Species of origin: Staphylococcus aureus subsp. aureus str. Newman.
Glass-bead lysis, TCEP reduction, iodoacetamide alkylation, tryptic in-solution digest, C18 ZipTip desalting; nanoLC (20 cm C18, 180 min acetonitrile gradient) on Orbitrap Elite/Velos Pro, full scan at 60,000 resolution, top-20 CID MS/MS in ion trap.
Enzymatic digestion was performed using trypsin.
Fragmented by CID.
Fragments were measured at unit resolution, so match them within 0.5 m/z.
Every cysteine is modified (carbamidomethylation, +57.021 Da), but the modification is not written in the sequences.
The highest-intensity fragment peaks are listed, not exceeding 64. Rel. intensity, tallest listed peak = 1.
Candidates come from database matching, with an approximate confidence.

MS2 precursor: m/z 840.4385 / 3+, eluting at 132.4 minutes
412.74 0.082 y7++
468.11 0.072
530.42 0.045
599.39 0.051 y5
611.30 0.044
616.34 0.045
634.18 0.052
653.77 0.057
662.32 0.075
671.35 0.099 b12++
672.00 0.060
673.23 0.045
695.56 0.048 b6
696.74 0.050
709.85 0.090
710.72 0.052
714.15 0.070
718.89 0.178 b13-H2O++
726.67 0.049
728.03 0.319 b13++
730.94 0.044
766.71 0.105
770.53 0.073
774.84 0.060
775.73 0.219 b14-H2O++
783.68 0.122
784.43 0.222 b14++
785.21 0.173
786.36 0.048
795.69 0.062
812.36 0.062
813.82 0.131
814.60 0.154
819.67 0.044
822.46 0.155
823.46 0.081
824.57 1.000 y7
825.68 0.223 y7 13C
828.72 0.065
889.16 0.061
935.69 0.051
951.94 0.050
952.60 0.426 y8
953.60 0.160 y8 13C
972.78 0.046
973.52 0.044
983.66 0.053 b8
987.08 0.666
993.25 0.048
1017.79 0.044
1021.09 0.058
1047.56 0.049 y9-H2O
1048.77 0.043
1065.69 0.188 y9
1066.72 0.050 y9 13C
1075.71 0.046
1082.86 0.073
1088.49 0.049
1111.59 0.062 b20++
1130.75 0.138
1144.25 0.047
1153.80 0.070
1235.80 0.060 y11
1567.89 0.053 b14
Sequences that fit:
1) DIHESICQSTLGLLQPQMGLLR(+10.01): 0.90
PTMs: a heavy SILAC label on R22
Theoretical neutral mass: 2518.2911 Da
Precursor error: +1.0 ppm
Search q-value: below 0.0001
Protein's organism: Staphylococcus aureus
Observed mass: 2518.294 Da